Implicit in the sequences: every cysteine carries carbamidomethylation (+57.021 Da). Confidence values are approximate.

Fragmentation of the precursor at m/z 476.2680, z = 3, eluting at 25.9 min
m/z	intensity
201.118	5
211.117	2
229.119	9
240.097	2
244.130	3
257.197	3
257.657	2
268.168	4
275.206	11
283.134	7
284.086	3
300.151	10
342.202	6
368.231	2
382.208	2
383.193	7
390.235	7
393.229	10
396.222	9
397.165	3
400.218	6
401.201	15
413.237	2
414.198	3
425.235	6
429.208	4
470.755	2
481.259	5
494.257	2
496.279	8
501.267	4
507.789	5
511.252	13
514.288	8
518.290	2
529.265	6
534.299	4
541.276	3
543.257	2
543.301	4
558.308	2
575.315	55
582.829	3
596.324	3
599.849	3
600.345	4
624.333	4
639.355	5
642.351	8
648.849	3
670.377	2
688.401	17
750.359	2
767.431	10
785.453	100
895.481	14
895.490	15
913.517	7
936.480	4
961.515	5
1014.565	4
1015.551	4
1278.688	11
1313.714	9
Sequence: IDLATQPIGQDKK
ID confidence: confident
PTMs: none; Formula: C62H107N17O21; Precursor mass error: -0.4 ppm; Explained intensity: 73%; Bond coverage: 11 of 12; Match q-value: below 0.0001; Source protein: Aconitate hydratase (acnA, A0A0H3CE29); Residues: 567-579; Organism: Caulobacter vibrioides; Order not shown by the fragments: none
Identified fragments:
y2 275.206
y3 390.235
y4 518.290
y5 575.315
y6 688.401
y7 785.453
y7 2+ 393.229
y8 913.517
y9 1014.565
y9 2+ 507.789
y10 2+ 543.301
y11 2+ 599.849
y12 1313.714
b2 229.119
b3 342.202
b4 413.237
b5 514.288
b6 642.351
y2-H2O 257.197
y4-NH3 501.267
y6-H2O 670.377
y7-H2O 767.431
y8-H2O 895.490
y10-H2O 2+ 534.299
y12-NH3 2+ 648.849
b5-H2O 496.279
b6-H2O 624.333
internal-DK 244.130
internal-PIG 268.168
internal-QPIG 396.222
internal-DLAT 401.201
internal-IGQD 414.198
internal-GQDK 429.208
internal-PIGQD 511.252

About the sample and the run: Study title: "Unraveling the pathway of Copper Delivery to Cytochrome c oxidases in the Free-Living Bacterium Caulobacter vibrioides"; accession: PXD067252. Organism of origin: Caulobacter vibrioides NA1000. Conditions of this sample: strain: NA1000; material: whole cells. The protease here was trypsin. Acquisition was done on timsTOF Pro.